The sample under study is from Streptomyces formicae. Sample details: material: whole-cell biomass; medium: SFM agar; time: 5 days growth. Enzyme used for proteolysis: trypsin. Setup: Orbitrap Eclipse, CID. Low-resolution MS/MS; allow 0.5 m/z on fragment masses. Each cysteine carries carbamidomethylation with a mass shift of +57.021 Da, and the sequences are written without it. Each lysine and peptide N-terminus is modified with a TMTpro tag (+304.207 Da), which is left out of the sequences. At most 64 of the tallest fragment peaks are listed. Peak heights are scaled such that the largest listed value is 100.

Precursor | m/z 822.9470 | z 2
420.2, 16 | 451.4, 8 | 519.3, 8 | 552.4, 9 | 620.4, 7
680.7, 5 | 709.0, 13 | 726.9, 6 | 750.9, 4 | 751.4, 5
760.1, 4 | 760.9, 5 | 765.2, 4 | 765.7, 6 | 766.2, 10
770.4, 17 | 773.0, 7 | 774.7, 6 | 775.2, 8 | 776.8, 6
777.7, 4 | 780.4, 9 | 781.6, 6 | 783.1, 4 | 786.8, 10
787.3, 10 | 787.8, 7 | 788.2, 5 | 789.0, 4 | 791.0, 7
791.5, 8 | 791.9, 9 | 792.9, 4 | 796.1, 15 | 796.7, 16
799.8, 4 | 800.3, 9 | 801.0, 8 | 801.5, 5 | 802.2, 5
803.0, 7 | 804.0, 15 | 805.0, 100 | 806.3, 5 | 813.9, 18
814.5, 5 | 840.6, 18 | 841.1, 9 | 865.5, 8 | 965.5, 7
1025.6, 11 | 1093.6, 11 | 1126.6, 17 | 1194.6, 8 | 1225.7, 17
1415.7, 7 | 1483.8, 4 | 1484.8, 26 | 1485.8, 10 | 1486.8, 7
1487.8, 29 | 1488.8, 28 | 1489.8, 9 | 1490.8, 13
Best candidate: DVTCGGAQTK
Probability correct: 0.99
Lower-ranked matches: none close
Theoretical neutral mass: 1643.8798 Da
Mass error: -0.2 ppm
Matched intensity: 24%
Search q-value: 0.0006
Protein match: Putative secreted hydrolase (KY5_0273, A0A291Q0N3)
Location: 84-93
Organism: Streptomyces formicae
Observed mass: 1643.879 Da
Identified fragments:
  451.4 y1
  552.4 y2
  751.4 y4
  865.5 y6
  1025.6 y7
  1126.6 y8
  1225.7 y9
  420.2 b1
  519.3 b2
  620.4 b3
  780.4 b4
  965.5 b7
  1093.6 b8
  1194.6 b9
  791.5 y5-NH3
  813.9 parent-H2O²⁺